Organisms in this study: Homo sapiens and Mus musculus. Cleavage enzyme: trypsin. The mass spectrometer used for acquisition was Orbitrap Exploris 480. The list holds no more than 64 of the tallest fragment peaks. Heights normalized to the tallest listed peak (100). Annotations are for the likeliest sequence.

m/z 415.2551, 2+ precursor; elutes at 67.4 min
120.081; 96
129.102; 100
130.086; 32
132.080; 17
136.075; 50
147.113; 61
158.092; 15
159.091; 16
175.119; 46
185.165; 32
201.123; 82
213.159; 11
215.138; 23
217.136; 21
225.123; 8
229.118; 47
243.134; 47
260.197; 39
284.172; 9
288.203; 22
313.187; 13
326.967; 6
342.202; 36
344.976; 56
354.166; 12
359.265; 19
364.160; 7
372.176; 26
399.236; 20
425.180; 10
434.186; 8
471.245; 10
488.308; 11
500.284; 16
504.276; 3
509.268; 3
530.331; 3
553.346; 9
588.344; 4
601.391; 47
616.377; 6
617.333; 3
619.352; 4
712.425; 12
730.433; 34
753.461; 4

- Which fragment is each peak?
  {"y1 +K": 147.113, "y2 +L": 260.197, "y3 +V": 359.265, "y4 +E": 488.308, "y5 +L": 601.391, "y6 +E": 730.433, "b2 +VE": 229.118, "b3 +L": 342.202, "b4 +E": 471.245, "y1-H2O": 129.102, "y1-NH3": 130.086, "y6-H2O": 712.425, "a2": 201.123, "internal ELE-H2O": 354.166, "internal ELE": 372.176}

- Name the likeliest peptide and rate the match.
  VELEVLK
Probability: 99%

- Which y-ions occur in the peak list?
  y1, y2, y3, y4, y5 and y6.

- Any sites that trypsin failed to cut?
  None were missed.

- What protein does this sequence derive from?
  Volume-regulated anion channel subunit LRRC8A (LRRC8A, Q8IWT6, Homo sapiens), residues 446 to 452; the same sequence is also encoded elsewhere (other genes: 3).

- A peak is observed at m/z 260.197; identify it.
  mz=260.197; ion=y2; description=the last 2 residues (LK), charge 1+